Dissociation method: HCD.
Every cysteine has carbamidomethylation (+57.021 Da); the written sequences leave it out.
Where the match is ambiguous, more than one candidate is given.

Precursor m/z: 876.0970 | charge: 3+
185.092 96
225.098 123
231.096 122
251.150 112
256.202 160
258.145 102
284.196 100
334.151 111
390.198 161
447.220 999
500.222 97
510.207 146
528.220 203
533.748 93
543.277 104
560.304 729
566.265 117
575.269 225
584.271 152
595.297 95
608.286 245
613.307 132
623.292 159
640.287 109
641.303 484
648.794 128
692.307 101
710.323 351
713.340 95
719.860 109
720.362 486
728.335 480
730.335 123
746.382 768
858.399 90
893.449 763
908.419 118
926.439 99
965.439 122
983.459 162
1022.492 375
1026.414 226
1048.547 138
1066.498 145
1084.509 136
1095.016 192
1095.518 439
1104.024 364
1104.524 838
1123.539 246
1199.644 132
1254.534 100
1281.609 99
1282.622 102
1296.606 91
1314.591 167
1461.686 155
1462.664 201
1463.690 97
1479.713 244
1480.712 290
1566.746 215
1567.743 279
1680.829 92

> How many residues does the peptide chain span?
Length: 23 residues.

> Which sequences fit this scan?
1. QYKEGFGHLSPTGTTEFWLGNEK - 0.90

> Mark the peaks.
m/z 390.198: y3
m/z 447.220: y4
m/z 560.304: y5
m/z 746.382: y6
m/z 893.449: y7
m/z 1022.492: y8
m/z 1123.539: y9
m/z 1281.609: y11
m/z 641.303: y11++
m/z 1479.713: y13
m/z 1566.746: y14
m/z 1104.024: y20++
m/z 258.145: y2-H2O
m/z 543.277: y5-NH3
m/z 1095.016: y20-H2O++
m/z 1095.518: y20-NH3++
m/z 858.399: b16-H2O++
m/z 185.092: int. SP
m/z 231.096: int. TE
m/z 251.150: int. HL
m/z 1104.524: y20++ iso1
m/z 1282.622: y11 iso1
m/z 1480.712: y13 iso1
m/z 1567.743: y14 iso1

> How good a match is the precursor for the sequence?
Expected m/z 876.0906; deviation +7.3 ppm.

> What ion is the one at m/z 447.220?
The peak at m/z 447.220 belongs to y4, i.e. the last 4 residues (GNEK), charge 1+.

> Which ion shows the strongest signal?
The peak at m/z 447.220 comes from y4, that is, the last 4 residues (GNEK), charge 1+.

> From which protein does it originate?
Fibrinogen gamma chain (FGG, P02679), residues 236 to 258.